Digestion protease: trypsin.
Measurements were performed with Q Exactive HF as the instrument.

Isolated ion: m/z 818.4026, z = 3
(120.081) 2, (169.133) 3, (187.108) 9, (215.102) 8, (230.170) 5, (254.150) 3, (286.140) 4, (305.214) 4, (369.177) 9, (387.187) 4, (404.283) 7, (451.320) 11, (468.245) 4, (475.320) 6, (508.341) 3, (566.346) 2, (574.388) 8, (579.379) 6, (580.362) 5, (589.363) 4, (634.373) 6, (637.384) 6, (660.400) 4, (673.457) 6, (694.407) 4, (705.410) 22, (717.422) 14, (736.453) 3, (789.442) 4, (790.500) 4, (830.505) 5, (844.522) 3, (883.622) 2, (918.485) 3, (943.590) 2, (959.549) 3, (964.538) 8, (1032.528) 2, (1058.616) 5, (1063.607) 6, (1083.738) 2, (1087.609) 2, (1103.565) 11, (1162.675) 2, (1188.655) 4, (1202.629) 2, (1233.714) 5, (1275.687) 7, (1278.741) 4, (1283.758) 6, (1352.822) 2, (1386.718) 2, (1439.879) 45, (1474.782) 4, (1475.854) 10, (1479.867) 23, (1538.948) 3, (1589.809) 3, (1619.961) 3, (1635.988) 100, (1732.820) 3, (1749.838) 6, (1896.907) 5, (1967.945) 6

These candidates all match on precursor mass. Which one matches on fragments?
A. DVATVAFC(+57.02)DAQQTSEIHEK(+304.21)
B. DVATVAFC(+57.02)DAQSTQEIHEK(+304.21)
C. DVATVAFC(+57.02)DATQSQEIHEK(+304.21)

Selected: B, DVATVAFC(+57.02)DAQSTQEIHEK(+304.21).

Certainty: 0.99
Assignments: 451.320 -> y1, 580.362 -> y2, 717.422 -> y3, 830.505 -> y4, 959.549 -> y5, 1087.609 -> y6, 1188.655 -> y7, 1275.687 -> y8, 1474.782 -> y10, 1589.809 -> y11, 1749.838 -> y12, 1896.907 -> y13, 1967.945 -> y14, 215.102 -> b2, 286.140 -> b3, 387.187 -> b4, 1386.718 -> y9-NH3, 1732.820 -> y12-NH3, 369.177 -> b4-H2O, 468.245 -> b5-H2O, 187.108 -> a2, 120.081 -> imm. F, 305.214 -> whole tag